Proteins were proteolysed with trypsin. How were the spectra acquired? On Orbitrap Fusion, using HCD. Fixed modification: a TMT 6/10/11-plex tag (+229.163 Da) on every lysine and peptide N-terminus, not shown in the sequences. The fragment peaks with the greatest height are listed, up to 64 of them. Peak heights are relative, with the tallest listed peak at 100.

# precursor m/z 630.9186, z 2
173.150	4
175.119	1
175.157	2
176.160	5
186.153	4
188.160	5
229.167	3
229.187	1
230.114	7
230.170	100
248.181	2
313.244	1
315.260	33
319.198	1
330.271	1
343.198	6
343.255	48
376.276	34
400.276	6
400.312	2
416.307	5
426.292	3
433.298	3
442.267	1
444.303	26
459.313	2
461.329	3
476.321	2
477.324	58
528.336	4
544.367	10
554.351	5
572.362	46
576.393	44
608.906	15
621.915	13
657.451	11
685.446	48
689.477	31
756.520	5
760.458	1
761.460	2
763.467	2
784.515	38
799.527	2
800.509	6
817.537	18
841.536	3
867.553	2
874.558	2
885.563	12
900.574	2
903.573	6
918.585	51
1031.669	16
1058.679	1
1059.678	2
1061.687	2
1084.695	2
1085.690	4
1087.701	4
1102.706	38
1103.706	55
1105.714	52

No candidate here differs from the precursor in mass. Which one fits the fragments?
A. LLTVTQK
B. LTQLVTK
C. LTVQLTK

B. Number of matched b and y ions: 4 for A, 12 for B and 8 for C.

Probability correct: 99%
Identified fragments: y1 at 376.276 | y2 at 477.324 | y3 at 576.393 | y4 at 689.477 | y5 at 817.537 | y6 at 918.585 | b1 at 343.255 | b2 at 444.303 | b3 at 572.362 | b4 at 685.446 | b5 at 784.515 | b6 at 885.563 | y2-H2O at 459.313 | y5-H2O at 799.527 | y5-NH3 at 800.509 | y6-H2O at 900.574 | b2-H2O at 426.292 | b3-H2O at 554.351 | b6-H2O at 867.553 | a1 at 315.260 | a2 at 416.307 | a3 at 544.367 | a4 at 657.451 | a5 at 756.520 | parent-H2O 2+ at 621.915 | internal TQ at 230.114 | internal TQL at 343.198 | internal TQLV at 442.267 | whole tag at 230.170